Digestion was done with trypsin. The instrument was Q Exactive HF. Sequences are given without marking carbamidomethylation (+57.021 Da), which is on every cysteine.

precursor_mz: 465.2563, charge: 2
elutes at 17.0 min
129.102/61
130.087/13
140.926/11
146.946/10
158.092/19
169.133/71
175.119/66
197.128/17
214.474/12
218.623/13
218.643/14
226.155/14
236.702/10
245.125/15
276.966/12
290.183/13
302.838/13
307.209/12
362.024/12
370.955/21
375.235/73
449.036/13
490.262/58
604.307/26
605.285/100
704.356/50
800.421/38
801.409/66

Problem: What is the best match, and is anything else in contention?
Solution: KPVN[Deamidated]DLSR, probability 98%

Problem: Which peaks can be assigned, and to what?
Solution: {"605.285": "y5", "375.235": "y3", "169.133": "int(PV-CO)", "175.119": "y1", "801.409": "y7", "490.262": "y4", "704.356": "y6", "158.092": "y1-NH3", "197.128": "int(PV)", "245.125": "y2-NH3", "226.155": "b2", "307.209": "b3-H2O"}

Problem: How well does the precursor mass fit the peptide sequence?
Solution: Since the calculated m/z is 465.2562, the error works out to +0.3 ppm.

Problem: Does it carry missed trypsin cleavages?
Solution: Missed sites: 0.

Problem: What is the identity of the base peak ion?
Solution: Peak m/z 605.285 -> y5: the last 5 residues (NDLSR), charge 1+.